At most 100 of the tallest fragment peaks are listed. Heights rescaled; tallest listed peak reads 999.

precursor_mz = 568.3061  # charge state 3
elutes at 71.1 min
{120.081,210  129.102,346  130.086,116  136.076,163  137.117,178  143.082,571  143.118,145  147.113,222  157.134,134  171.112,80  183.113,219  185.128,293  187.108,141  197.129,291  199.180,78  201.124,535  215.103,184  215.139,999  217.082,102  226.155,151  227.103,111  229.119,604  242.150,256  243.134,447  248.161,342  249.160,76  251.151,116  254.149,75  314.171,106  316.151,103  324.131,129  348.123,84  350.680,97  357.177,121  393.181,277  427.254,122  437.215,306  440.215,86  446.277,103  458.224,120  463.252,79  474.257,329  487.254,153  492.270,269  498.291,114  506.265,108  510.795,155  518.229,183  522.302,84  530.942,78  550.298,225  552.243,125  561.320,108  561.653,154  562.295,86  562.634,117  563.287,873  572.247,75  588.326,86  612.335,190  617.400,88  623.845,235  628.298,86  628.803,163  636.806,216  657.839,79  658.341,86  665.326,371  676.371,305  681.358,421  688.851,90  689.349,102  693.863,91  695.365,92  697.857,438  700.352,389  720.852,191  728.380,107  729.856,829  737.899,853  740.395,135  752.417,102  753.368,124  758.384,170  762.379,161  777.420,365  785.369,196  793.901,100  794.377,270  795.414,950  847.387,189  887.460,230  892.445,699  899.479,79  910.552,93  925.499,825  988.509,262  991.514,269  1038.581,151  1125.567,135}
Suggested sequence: LDLN[Deamidated]AHIPKPEPETK
Confidence in the match: 99%
Modified residues: deamidation on N4; Elemental formula: C76H123N19O25; Calculated mass: 1701.8938 Da; Precursor neutral mass: 1701.896 Da; Order taken from the database: P8-K9, P10-E11, P12-E13
Labelled peaks: 129.102: y1-H2O, 130.086: y1-NH3, 147.113: y1, 201.124: a2, 229.119: b2, 248.161: y2, 324.131: int. N[Deamidated]AH, 350.680: y6 2+, 437.215: int. LN[Deamidated]AH, 463.252: y8 2+, 474.257: y4, 492.270: y13 3+, 510.795: y9-H2O 2+, 562.634: parent-NH3 3+, 588.326: y10 2+, 623.845: y11 2+, 665.326: b6, 681.358: y12 2+, 700.352: y6, 728.380: b13 2+, 737.899: y13 2+, 795.414: y14 2+, 925.499: y8, 1038.581: y9

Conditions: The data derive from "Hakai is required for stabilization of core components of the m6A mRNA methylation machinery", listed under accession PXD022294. The sample was obtained from Drosophila melanogaster. Experimental condition: strain: S2R+; material: cells; silac mix: Hakai knockdown (heavy) vs lacZ control knockdown (light), forward. Digested with trypsin. Measured on Q Exactive Plus (HCD).